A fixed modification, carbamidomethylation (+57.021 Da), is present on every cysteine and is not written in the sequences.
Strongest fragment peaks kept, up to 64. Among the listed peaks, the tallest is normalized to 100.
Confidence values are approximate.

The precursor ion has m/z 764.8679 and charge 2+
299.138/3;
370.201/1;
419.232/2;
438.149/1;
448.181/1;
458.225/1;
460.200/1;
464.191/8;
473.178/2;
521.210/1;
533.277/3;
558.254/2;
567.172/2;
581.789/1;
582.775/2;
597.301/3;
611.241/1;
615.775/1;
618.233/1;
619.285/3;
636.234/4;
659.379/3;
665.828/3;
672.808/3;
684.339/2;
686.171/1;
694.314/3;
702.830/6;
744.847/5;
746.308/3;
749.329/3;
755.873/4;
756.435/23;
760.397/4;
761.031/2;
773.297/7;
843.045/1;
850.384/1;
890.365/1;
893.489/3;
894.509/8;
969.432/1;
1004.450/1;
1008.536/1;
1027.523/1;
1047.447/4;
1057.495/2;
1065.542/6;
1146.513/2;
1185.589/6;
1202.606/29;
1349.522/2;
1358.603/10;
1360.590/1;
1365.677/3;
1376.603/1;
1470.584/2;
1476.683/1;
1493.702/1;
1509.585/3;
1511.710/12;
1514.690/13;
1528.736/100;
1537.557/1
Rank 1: YYHGDHPVANSLR (confidence 99%)
Modified residues: none
Monoisotopic mass: 1527.7219 Da
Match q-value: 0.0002
Cleavage: one end was not made by the enzyme
Order taken from the database: A9-R13
Matched peaks: 659.379 y(6), 756.435 y(7) +P, 893.489 y(8) +H, 1008.536 y(9) +D, 1065.542 y(10) +G, 533.277 y(10)++, 1202.606 y(11) +H, 1365.677 y(12) +Y, 464.191 b(3) +YYH, 521.210 b(4) +G, 636.234 b(5) +D, 773.297 b(6) +H, 969.432 b(8) +PV, 1185.589 y(11)-NH3, 618.233 b(5)-H2O, 299.138 a(2), 755.873 p-H2O++, 1528.736 p, 473.178 int(YHGD)

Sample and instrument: The sample under study is from Homo sapiens. The protein sample was treated with trypsin for digestion. Instrument = timsTOF Pro. Processing: isotope clusters collapsed and converted to charge 1; other peaks left as measured.